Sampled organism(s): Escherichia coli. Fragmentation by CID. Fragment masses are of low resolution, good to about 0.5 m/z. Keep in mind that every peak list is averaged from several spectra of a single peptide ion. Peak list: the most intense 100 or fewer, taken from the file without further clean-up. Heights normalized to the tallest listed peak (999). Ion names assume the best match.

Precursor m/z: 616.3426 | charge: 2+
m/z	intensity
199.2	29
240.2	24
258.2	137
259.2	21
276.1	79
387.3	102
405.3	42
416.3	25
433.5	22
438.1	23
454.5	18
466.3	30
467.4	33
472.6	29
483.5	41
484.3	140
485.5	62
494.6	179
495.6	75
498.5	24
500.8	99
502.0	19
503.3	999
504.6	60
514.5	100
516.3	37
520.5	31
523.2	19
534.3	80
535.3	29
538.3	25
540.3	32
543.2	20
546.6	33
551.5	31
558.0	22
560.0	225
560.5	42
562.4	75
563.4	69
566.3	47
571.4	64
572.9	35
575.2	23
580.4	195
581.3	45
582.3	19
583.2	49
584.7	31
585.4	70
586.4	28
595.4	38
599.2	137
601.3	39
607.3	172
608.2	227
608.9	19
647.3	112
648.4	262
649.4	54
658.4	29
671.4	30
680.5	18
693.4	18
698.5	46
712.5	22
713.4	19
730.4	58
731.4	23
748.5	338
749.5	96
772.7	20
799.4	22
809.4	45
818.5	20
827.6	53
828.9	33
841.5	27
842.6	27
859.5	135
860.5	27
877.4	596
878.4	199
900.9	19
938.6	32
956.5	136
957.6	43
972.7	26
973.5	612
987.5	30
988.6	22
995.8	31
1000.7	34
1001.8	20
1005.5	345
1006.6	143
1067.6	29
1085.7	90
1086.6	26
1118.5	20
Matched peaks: 503.3 [y(8)++], 877.4 [y(7)], 1005.5 [y(8)], 748.5 [y(6)], 560.0 [y(9)++], 878.4 [y(7) M+1], 607.3 [p-H2O++], 1006.6 [y(8) M+1], 484.3 [b(4)], 258.2 [y(2)-H2O], 956.5 [b(8)], 647.3 [y(5)], 749.5 [y(6) M+1], 1085.7 [b(9)], 534.3 [y(4)], 276.1 [y(2)], 585.4 [b(5)], 730.4 [y(6)-H2O], 827.6 [b(7)], 698.5 [b(6)], 809.4 [b(7)-H2O], 957.6 [b(8) M+1], 516.3 [y(4)-H2O], 938.6 [b(8)-H2O], 987.5 [y(8)-H2O], 466.3 [b(4)-H2O], 199.2 [a(2)], 1067.6 [b(9)-H2O], 535.3 [y(4) M+1], 586.4 [b(5) M+1], 1086.6 [b(9) M+1], 988.6 [y(8)-H2O M+1], 1118.5 [y(9)], 680.5 [b(6)-H2O]
Suggested sequence: LLKETLEEEK - 0.99
PTMs: none
Molecular formula: C54H94N12O20
Calculated mass: 1230.6707 Da
Share of listed intensity explained: 54%
Bonds covered: 9 of 9
Protein: Protein YciF (yciF, P21362)
Residues: 135-144
Organism: Escherichia coli
Order not shown by the fragments: none